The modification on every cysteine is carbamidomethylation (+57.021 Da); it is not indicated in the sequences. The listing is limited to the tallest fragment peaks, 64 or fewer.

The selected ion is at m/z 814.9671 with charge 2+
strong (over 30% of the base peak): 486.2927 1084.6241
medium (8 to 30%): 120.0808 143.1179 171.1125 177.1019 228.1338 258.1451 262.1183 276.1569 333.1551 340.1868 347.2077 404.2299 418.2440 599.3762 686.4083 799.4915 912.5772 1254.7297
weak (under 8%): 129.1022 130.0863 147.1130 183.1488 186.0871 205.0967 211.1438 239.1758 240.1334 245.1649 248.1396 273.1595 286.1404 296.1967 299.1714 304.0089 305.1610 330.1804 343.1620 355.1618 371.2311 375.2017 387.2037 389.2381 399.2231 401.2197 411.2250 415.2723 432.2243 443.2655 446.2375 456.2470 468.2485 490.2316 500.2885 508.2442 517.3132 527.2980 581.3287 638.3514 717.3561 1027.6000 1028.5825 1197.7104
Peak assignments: y1 +K 147.1130, y2 +E 276.1569, y3 +I 389.2381, y4 +P 486.2927, y5 +L 599.3762, y6 +S 686.4083, y7 +I 799.4915, y8 +I 912.5772, y9 +D 1027.6000, y10 +G 1084.6241, y11 +I 1197.7104, y12 +G 1254.7297, b2 +VA 171.1125, b3 +G 228.1338, b4 +F 375.2017, b5 +G 432.2243, b8 +IGD 717.3561, y1-18 129.1022, y1-17 130.0863, y2-18 258.1451, y3-18 371.2311, b6-18 527.2980, a2 143.1179, a4 347.2077, a5 404.2299, GF-28 internal 177.1019, LP-28 internal 183.1488, GF internal 205.0967, LP internal 211.1438, GFG internal 262.1183, IGD internal 286.1404, AGFG internal 333.1551, PIE internal 340.1868, GIGD internal 343.1620, IGDI internal 399.2231, imm F 120.0808
Ranking:
1) VAGFGIGDIISLPIEK | very strong
Modified residues: none
Monoisotopic mass: 1627.9185 Da
Error: +0.7 ppm
Explained intensity: 79%
Backbone bonds with an ion: 14 of 15
Protein match: UvrABC system protein A (uvrA, A0AAI8MLP9)
Residues: 411-426
Organism: Helicobacter cinaedi
Measured neutral mass: 1627.920 Da
Order not fixed by the main ion series: V1-A2

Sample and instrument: Organism of origin: Helicobacter cinaedi CCUG 18818 = ATCC BAA-847. Sample conditions: strain: ATCC BAA-847. The proteins had been digested by trypsin. Data acquired on Q Exactive HF.